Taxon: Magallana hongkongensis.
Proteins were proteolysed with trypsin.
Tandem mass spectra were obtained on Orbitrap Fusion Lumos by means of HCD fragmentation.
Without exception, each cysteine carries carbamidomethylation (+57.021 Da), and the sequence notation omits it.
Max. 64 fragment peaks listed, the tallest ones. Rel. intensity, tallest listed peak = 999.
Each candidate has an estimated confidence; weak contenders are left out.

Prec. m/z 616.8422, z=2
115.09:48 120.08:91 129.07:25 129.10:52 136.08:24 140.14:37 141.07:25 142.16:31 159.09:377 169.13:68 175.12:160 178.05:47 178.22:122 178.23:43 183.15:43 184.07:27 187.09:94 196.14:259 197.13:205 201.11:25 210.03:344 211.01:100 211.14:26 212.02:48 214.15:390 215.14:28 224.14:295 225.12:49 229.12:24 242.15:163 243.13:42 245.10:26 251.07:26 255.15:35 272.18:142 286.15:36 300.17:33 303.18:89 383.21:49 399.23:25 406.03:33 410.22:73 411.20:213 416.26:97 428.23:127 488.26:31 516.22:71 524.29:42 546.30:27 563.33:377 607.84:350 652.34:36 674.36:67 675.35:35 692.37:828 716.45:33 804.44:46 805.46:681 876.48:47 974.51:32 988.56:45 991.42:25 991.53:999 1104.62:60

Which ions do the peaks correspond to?
y1 175.12; y2 303.18; y3 416.26; y4 563.33; y5 692.37; y6 805.46; y7 991.53; y8 1104.62; b2 242.15; b3 428.23; y2-NH3 286.15; y3-NH3 399.23; y4-NH3 546.30; y5-H2O 674.36; y5-NH3 675.35; y7-NH3 974.51; b2-H2O 224.14; b2-NH3 225.12; b3-H2O 410.22; b3-NH3 411.20; b4-NH3 524.29; b5-H2O 652.34; a2 214.15; precursor-H2O^2 607.84; int IE-CO 215.14; int IE 243.13; int LW-CO 272.18; int LW 300.17; immonium F 120.08; immonium W 159.09

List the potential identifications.
QLWIEFLQR [firm, 99%]